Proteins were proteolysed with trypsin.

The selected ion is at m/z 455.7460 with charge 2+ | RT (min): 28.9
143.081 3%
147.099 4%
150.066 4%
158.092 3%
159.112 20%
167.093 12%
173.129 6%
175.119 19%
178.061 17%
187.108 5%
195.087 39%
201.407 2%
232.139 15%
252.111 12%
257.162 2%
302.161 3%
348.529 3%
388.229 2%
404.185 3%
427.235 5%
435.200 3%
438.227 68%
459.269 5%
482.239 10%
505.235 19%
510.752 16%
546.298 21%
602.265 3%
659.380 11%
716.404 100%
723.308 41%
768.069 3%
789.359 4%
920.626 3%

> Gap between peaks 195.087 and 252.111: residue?
The two peaks differ by 57.024; this matches glycine (G), residue mass 57.021.

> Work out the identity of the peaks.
[(175.119, "y1 +R"), (388.229, "y3 +NV"), (459.269, "y4 +A"), (546.298, "y5 +S"), (659.380, "y6 +L"), (716.404, "y7 +G"), (427.235, "y8++ +H"), (195.087, "b2 +GH"), (252.111, "b3 +G"), (158.092, "y1-NH3"), (257.162, "y2-NH3"), (167.093, "a2")]

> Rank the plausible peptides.
GHGLSANVR [0.99]

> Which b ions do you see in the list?
b2 and b3.

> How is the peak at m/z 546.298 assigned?
m/z 546.298 corresponds to y5, i.e. the last 5 residues (SANVR), charge 1+.

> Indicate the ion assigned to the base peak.
m/z 716.404 = y7; the last 7 residues (GLSANVR), charge 1+.